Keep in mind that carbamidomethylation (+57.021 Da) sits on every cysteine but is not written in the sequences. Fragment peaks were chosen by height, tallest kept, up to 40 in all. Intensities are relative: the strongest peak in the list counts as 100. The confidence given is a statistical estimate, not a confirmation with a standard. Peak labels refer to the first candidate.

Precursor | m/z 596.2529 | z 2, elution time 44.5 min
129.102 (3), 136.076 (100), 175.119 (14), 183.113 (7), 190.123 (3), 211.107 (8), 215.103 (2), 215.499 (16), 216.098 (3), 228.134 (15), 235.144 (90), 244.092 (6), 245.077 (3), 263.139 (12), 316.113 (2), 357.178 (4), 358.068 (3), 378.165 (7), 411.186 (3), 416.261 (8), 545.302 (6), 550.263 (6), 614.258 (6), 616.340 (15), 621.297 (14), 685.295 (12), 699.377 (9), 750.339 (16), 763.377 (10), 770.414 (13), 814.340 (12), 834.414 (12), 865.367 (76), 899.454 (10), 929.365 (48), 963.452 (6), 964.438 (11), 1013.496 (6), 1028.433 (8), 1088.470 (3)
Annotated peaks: 175.119 y1 +R, 614.258 y4 +EM[+15.9949]Y, 685.295 y5 +A, 814.340 y6 +E, 929.365 y7 +D, 1028.433 y8 +V, 263.139 b2 +YV, 378.165 b3 +D, 550.263 y4-CH4SO, 621.297 y5-CH4SO, 750.339 y6-CH4SO, 865.367 y7-CH4SO, 964.438 y8-CH4SO, 235.144 a2, 215.103 internal VD, 245.077 internal DE, 316.113 internal DEA, 136.076 Imm-Y
Suggested sequence: YVDEAEM[+15.9949]YR (confidence 0.99)
Modified residues: oxidation on M7
Molecular formula: C51H74N12O19S
Monoisotopic mass: 1190.4914 Da
Error: -0.1 ppm
Matched intensity: 72%
Protein match: Phosphoribosylformylglycinamidine cyclo-ligase (purM, B9L7H3)
Position in protein: 279-287

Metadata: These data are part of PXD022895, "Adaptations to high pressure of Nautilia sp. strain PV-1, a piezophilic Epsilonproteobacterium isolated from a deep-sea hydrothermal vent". The sample was prepared from Nautilia sp. PV-1. The study examines how hydrostatic pressure affects protein expression in a piezophilic, thermophilic, chemolithoautotrophic deep-sea vent bacterium. Cells were grown in a high-pressure continuous culture at high pressure (20 MPa) and low pressure, and in low-pressure batch culture, and compared by label-free spectral-counting proteomics with two biological and two technical replicates. The protease here was trypsin. The instrument used was Q Exactive HF.